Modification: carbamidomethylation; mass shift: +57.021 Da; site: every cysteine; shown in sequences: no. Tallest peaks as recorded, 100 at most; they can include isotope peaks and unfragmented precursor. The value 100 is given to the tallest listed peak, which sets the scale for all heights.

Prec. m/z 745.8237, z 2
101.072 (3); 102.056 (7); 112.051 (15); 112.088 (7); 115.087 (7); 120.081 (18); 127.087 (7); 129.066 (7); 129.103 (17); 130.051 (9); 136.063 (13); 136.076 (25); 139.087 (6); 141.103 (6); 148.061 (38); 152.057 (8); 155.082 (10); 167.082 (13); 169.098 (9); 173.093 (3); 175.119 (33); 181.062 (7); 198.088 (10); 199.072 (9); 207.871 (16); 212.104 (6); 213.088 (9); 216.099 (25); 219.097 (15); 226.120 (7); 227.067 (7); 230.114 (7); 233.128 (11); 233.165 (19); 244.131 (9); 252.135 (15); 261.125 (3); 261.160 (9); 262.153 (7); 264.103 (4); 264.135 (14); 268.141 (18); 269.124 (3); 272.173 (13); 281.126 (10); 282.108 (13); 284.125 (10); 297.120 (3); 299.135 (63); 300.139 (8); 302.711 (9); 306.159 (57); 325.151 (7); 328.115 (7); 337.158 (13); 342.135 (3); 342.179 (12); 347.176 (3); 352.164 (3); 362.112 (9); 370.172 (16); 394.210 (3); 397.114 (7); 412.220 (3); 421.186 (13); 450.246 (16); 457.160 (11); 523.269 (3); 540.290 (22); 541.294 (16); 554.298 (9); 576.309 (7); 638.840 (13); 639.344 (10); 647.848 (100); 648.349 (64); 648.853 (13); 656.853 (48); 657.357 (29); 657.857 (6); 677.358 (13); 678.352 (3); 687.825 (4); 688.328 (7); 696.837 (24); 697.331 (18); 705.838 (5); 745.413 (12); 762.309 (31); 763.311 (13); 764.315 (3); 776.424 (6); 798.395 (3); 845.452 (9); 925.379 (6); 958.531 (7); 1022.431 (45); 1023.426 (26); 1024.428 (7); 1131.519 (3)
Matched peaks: y1+ at 175.119, y2+ at 262.153, y5+ at 576.309, y6+ at 677.358, y7+ at 776.424, b2+ at 268.141, y8-H3PO4+ at 845.452, y9-H3PO4+ at 958.531, b3-H3PO4+ at 337.158, b4-H3PO4+ at 450.246, b10-H3PO4+ at 1131.519, p-H3PO4++ at 696.837, imm Q at 101.072, imm R-NH3 at 112.088
Suggested sequence: [-17.0265]-QRS[+79.9663]LS[+79.9663]VTSQVSR (probable, 90%)
Mods: cyclisation to pyroglutamate on the N-terminus, phosphorylation on S3 and phosphorylation on S5 | Share of listed intensity explained: 12% | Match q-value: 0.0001 | Source protein: Uncharacterized protein (NCU00110, Q7RYL8) | Protein positions: 230-241 | Taxon: Neurospora crassa | Residues whose order the peaks leave open: Q1-R2, S3-S5, S8-V10

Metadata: Sample from Neurospora crassa. The digesting enzyme was trypsin. The instrument was Q Exactive.